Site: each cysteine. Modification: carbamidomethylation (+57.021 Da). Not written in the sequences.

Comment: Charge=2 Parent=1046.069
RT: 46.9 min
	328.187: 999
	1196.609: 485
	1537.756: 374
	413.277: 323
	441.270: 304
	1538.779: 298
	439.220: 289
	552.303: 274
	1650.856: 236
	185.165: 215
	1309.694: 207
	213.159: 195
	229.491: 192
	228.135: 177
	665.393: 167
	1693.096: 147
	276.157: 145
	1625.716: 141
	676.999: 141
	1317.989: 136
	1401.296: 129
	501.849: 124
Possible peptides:
1. VLDIINNLTESVDILYEK, probability 99%
Modified residues: none; Elemental formula: C94H155N21O32; Calculated monoisotopic mass: 2090.1147 Da; Intensity explained: 77%; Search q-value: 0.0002
Annotated peaks:
185.165,a2
213.159,b2
228.135,internal IN
276.157,y2
328.187,b3
413.277,a4
439.220,y3
441.270,b4
552.303,y4
665.393,y5
1196.609,y10
1309.694,y11
1537.756,y13
1650.856,y14

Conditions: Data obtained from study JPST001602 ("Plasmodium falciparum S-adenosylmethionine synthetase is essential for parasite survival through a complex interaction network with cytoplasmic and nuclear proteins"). Recorded for this sample: organism: Plasmodium falciparum; strain: NF54; extract: streptavidin pull-down of biotinylated proteins; method: nanoLC-MS/MS Orbitrap Exploris 480 DDA positive mode. Digestion: trypsin. Fragmentation was done with HCD.